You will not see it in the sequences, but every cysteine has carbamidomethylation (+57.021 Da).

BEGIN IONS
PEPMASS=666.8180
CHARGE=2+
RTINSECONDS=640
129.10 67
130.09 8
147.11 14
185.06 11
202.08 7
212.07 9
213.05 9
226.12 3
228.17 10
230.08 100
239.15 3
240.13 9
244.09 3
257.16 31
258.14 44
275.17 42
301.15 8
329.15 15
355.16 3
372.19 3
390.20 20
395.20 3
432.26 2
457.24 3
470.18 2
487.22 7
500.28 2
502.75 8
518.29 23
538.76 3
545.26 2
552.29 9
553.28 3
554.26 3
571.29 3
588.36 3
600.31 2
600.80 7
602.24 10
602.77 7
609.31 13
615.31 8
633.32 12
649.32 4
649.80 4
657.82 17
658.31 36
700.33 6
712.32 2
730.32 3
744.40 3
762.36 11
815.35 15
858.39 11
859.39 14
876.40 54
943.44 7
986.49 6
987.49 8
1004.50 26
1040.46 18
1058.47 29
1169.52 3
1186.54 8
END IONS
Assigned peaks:
  230.08 b2
  129.10 y1-H2O
  876.40 y7
  258.14 y2-NH3
  275.17 y2
  658.31 precursor-NH3^2
  257.16 y2-H2O
  1058.47 b9
  1004.50 y8
  518.29 y4
  390.20 y3
  1040.46 b9-H2O
  657.82 precursor-H2O^2
  815.35 b7
  329.15 b3
  859.39 y7-NH3
  147.11 y1
  609.31 y10^2
  633.32 y5
  762.36 y6
  858.39 y7-H2O
  228.17 VK internal
  213.05 b2-NH3
  212.07 b2-H2O
  552.29 y9^2
  130.09 y1-NH3
  301.15 a3
  502.75 y8^2
  615.31 y5-H2O
  1186.54 b10
  987.49 y8-NH3
  487.22 KNED internal
  202.08 a2
  943.44 b8
  700.33 b6
  986.49 y8-H2O
  571.29 b5
  372.19 y3-H2O
  244.09 NE internal
  554.26 b5-NH3
  457.24 b4
  1169.52 b10-NH3
  500.28 y4-H2O
  600.31 y10-H2O^2
Leading candidate: DNVKNEDKDQK (0.99)
Modified residues: none
Source protein: Cell division cycle and apoptosis regulator protein 1 (CCAR1, Q8IX12)
Residues: 1132-1142
Species: Homo sapiens

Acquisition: Sample origin: Homo sapiens. Recorded for this sample: material: cell line; strain: PEO4. The enzyme used for digestion was trypsin. Method used for fragmentation: HCD.